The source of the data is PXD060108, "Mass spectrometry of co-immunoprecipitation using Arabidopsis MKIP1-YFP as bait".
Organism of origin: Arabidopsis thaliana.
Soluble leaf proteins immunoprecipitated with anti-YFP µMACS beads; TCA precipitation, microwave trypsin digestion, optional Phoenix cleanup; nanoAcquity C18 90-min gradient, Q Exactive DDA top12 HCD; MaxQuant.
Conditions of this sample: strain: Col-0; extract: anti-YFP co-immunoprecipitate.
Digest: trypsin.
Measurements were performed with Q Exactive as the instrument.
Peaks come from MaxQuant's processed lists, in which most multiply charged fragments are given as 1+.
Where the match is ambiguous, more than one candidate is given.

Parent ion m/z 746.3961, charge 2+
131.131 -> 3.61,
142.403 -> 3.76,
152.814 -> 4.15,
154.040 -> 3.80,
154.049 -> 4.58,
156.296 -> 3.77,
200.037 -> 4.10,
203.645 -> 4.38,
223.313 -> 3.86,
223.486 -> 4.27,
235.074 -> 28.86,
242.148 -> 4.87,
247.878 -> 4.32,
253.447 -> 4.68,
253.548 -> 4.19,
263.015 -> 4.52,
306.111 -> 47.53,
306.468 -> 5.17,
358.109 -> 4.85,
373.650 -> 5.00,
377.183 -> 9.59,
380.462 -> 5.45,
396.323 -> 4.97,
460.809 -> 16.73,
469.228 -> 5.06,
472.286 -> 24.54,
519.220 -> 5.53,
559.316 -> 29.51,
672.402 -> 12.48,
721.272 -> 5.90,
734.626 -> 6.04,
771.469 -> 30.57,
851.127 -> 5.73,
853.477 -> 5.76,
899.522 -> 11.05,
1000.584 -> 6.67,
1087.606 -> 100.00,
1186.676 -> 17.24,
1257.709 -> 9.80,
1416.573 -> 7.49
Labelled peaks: 472.286 (y4), 559.316 (y5), 672.402 (y6), 771.469 (y7), 899.522 (y8), 1000.584 (y9), 1087.606 (y10), 1186.676 (y11), 1257.709 (y12), 235.074 (b2), 306.111 (b3)
Ranking:
1) SM[Oxidation]AVSTQVLSPSLR [0.99]
PTMs: oxidation on M2
Formula: C62H110N18O22S
Calculated mass: 1490.7763 Da
Observed mass: 1490.778 Da
Stretches of unproven order: S1-M2, P11-R14